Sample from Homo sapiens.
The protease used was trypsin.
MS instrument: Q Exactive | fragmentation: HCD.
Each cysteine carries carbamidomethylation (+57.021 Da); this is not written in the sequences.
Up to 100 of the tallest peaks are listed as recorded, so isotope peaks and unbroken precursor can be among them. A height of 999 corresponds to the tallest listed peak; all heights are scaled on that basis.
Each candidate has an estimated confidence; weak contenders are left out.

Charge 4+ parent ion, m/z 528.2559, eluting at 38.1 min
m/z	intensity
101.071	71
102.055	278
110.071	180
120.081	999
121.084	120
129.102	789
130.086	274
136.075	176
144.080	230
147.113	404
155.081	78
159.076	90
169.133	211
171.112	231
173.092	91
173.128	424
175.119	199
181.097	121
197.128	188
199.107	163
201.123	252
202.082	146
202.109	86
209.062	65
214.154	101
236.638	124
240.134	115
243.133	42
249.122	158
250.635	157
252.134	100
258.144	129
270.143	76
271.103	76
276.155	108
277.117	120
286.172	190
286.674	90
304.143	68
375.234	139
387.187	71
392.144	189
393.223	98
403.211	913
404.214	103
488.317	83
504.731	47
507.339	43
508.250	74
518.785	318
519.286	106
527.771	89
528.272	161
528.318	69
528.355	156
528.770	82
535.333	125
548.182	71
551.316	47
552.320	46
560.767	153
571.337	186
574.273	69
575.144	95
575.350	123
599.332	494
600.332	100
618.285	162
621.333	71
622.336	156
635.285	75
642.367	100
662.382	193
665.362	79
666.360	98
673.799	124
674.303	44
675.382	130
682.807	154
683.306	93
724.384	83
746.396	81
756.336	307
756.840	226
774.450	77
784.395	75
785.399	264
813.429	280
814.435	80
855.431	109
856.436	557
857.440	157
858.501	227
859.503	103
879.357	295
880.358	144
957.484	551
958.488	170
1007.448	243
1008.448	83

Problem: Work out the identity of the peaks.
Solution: 102.055 immonium E, 120.081 immonium F, 121.084 immonium F 13C, 129.102 y1-H2O, 130.086 y1-NH3, 147.113 y1, 202.109 b3^2, 250.635 b4^2, 258.144 y2-H2O, 276.155 y2, 304.143 b2, 387.187 y3-H2O, 392.144 int. FED, 403.211 b3, 404.214 b3 13C, 535.333 b5-CH4SO, 560.767 y9^2, 571.337 a5, 599.332 b5, 600.332 b5 13C, 618.285 y10^2, 635.285 y5, 673.799 y11-H2O^2, 674.303 y11-H2O^2 13C, 682.807 y11^2, 683.306 y11^2 13C, 746.396 b6, 756.336 y12^2, 756.840 y12^2 13C, 879.357 y7, 880.358 y7 13C, 1007.448 y8, 1008.448 y8 13C

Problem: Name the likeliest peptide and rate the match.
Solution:
- M[+15.9949]RVPVFEDIKDETEEEK 0.99

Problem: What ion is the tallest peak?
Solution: m/z 120.081, ion immonium F, the immonium ion of phenylalanine.

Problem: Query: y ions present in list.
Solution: y1, y2, y5, y7, y8, y9, y10, y11 and y12.